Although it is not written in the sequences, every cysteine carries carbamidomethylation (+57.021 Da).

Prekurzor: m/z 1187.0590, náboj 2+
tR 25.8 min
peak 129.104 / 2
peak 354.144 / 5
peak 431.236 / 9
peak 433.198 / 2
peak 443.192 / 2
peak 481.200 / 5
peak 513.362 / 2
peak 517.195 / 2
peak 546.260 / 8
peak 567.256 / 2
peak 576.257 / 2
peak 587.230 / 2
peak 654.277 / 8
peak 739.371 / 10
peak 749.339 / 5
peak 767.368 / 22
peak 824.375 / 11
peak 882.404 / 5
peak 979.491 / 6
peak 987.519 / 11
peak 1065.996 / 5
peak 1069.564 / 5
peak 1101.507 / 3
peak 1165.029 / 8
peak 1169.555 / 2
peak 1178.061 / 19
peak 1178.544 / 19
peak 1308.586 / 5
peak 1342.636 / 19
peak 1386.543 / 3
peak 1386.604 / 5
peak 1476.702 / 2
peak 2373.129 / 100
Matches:
- ATAGDTHLGGQDFDTNLLDHFK [0.90]
Modifications: none
Share of listed intensity explained: 42%
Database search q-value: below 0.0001
Order taken from the database: A1-D5, T6-H7, G10-D14, T15-L18, H20-K22
Fragment assignments:
y3: 431.24
y4: 546.26
b7: 654.28
a8: 739.37
b8-H2O: 749.34
b8: 767.37
b9: 824.38
y17 2+: 979.49
y8: 987.52
parent-H2O 2+: 1178.06
parent-NH3 2+: 1178.54
b14: 1386.60

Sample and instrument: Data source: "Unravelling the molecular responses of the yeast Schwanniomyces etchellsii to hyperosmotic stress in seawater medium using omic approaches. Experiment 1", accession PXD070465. Experimental condition: organism: Schwanniomyces etchellsii; strain: CECT 11406; material: yeast cells. The digesting enzyme was trypsin. The experiment used TripleTOF 6600+ as its mass spectrometer.